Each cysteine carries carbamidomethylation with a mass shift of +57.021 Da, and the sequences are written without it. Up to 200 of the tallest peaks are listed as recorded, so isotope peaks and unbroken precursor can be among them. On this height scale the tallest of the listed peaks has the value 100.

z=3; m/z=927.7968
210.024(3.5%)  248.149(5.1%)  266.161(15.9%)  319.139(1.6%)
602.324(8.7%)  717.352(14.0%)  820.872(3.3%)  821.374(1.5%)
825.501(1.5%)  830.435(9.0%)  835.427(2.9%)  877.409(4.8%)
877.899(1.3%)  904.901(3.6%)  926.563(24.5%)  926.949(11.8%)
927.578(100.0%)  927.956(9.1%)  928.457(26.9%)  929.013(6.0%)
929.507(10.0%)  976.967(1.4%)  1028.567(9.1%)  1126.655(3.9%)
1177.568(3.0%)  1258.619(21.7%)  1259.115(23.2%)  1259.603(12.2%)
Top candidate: HKPEYTPHVDTGDYIVVIN(deam)AEQVR (90%)
Chemical formula: C124H189N33O40
Mass error: -3.0 ppm
Matched intensity: 37%
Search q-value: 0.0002
Species: Pseudomonas putida
Order not shown by the fragments: H1-K2, P3-Y14, A20-R24
Marked peaks:
mz,ion
248.15,b2-H2O+
266.16,b2+
602.32,y5+
717.35,y6+
820.87,b14++
821.37,b14++ M+1
830.44,y7+
877.41,b15++
929.51,y8+
1028.57,y9+
1258.62,y22++
1259.12,y22++ M+1

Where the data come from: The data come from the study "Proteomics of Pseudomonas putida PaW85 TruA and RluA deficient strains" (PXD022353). This sample is of Pseudomonas putida KT2440 origin. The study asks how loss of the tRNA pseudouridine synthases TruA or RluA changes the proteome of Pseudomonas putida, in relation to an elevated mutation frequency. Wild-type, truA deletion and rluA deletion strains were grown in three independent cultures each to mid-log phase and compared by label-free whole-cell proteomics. Sample details: strain: PaW85 (KT2440 isogenic); material: whole cells; genotype: rluA deletion; medium: M9 glucose + casamino acids; time: mid-log phase. The enzyme used for digestion was trypsin. Which instrument? LTQ Orbitrap XL.